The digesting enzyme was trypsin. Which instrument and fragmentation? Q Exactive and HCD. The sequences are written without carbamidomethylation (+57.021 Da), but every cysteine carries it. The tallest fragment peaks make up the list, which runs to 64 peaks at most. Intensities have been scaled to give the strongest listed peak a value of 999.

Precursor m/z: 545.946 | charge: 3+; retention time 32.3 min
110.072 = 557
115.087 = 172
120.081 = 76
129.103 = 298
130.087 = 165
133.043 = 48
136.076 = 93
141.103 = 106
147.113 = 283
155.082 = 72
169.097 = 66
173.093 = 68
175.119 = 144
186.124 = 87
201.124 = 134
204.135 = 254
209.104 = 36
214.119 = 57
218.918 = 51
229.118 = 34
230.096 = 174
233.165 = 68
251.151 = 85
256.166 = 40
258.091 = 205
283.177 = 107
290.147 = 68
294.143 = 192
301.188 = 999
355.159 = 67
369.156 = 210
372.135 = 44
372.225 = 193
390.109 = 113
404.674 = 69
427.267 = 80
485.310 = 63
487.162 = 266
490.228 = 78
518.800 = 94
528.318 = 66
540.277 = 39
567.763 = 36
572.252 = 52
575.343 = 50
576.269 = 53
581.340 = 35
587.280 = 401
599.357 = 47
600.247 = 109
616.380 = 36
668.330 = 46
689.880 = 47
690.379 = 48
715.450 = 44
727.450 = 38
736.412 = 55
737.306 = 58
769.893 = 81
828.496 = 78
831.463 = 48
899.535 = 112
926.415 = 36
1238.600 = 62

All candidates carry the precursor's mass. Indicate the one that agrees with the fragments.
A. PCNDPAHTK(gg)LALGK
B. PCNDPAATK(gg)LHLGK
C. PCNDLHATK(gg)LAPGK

It's C: PCNDLHATK(gg)LAPGK. The matched b and y ions number 8 for A, 8 for B and 21 for C.

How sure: almost certain
Fragment annotation: {"110.072": "immonium H", "129.103": "y1-H2O", "130.087": "y1-NH3", "133.043": "immonium C(cam)", "141.103": "AP-CO internal", "147.113": "y1", "155.082": "PG internal", "169.097": "AP internal", "173.093": "AT internal", "186.124": "y2-H2O", "201.124": "DL-CO internal", "204.135": "y2", "209.104": "HA internal", "229.118": "DL internal", "230.096": "a2", "251.151": "LH internal", "258.091": "b2", "283.177": "y3-H2O", "301.188": "y3", "369.156": "b6^2", "372.135": "b3", "372.225": "y4", "390.109": "CND internal", "404.674": "b7^2", "427.267": "K(gg)LA internal", "485.310": "y5", "487.162": "b4", "518.800": "y9^2", "528.318": "ATK(gg)L internal", "540.277": "prec-NH3^3", "572.252": "a5", "575.343": "y10^2", "576.269": "b9^2", "600.247": "b5", "668.330": "b11^2", "689.880": "y12^2", "690.379": "y12^2 iso1", "727.450": "y6", "737.306": "b6", "769.893": "y13^2", "828.496": "y7", "899.535": "y8"}